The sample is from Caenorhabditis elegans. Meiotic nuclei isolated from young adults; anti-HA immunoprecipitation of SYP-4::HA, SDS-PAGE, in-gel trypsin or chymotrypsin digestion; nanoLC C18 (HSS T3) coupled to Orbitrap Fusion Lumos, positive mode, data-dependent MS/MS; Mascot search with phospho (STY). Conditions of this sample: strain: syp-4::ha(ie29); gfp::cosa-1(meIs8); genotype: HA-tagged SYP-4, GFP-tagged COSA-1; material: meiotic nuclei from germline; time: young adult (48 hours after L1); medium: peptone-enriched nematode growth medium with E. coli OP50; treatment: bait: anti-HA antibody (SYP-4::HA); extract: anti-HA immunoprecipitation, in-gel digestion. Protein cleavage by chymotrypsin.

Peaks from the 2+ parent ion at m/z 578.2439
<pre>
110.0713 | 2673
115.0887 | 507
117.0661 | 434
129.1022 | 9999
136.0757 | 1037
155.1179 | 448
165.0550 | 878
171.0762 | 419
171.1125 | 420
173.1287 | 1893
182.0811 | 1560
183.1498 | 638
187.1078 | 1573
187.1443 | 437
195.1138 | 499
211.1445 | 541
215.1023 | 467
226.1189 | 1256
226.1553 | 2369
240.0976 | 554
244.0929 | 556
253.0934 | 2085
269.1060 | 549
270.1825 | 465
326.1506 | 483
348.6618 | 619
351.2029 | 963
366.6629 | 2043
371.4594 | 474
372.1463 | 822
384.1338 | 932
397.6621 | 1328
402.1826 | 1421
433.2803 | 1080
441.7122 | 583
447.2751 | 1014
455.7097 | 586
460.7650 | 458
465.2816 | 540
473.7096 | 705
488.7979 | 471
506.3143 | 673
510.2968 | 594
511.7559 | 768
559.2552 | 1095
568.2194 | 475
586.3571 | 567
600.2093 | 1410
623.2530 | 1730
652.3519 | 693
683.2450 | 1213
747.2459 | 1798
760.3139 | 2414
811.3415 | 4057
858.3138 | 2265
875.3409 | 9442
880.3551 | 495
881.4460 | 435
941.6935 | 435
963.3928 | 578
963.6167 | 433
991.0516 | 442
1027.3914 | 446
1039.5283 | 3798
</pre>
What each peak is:
182.0811,y1
880.3551,y7
1027.3914,y8
623.2530,b5
760.3139,b6
875.3409,b7
963.3928,y8-CH4SO
559.2552,b5-CH4SO
372.1463,b6-NH3²⁺
811.3415,b7-CH4SO
858.3138,b7-NH3
384.1338,int MHD
110.0713,Imm-H
136.0757,Imm-Y
Putative peptide: KM(ox)SEMHDVY (prob. 90%) or KMSEM(ox)HDVY (prob. 5%)
These differ only in where the modification sits.
PTMs: oxidation on M2; Chemical formula: C48H74N12O17S2; Precursor error: -0.3 ppm; Explained intensity: 36%; Backbone bonds with an ion: 6 of 8; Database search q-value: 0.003; Protein: C-type lectin domain-containing protein (clec-79, Q20528); Protein positions: 120-128; Measured neutral mass: 1154.473 Da